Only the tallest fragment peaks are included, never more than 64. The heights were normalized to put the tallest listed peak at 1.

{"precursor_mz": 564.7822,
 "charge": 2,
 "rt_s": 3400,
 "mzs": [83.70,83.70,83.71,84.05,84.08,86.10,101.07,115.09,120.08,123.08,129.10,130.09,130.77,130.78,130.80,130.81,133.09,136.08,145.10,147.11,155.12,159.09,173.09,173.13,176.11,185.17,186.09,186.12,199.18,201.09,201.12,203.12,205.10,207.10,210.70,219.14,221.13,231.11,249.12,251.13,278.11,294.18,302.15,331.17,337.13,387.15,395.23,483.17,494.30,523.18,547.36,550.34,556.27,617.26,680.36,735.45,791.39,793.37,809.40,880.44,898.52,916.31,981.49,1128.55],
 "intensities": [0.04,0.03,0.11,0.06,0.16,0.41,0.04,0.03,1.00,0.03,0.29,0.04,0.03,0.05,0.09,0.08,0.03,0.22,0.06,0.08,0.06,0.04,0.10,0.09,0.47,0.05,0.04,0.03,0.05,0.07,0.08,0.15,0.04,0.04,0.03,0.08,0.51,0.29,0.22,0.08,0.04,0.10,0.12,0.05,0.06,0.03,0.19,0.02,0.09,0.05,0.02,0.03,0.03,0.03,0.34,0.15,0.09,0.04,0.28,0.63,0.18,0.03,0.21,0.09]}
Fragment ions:
- 147.11: y1 +K
- 294.18: y2 +F
- 395.23: y3 +T
- 494.30: y4 +V
- 680.36: y6 +GE
- 809.40: y7 +E
- 880.44: y8 +A
- 981.49: y9 +T
- 249.12: b2 +FT
- 129.10: y1-H2O
- 130.09: y1-NH3
- 791.39: y7-H2O
- 231.11: b2-H2O
- 302.15: b3-H2O
- 617.26: b6-H2O
- 221.13: a2
- 556.27: precursor-NH3++
- 145.10: internal-TA-CO
- 173.09: internal-TA
- 173.13: internal-VT-CO
- 201.09: internal-AE
- 201.12: internal-VT
- 387.15: internal-AEGE
- 84.05: imm(E-H2O)
- 84.08: imm(K-NH3)
- 120.08: imm(F)
Top hit: FTAEGEVTFK [99%]
Modified residues: none
Chemical formula: C52H77N11O17
Calculated monoisotopic mass: 1127.5499 Da

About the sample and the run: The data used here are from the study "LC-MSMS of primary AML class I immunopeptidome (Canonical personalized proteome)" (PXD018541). The sample was taken from Homo sapiens. Sample conditions: material: leukemic blasts; clinical group: acute myeloid leukemia; extract: MHC class I peptides. Digestion: none; peptides measured without protease treatment. MS instrument: Q Exactive HF.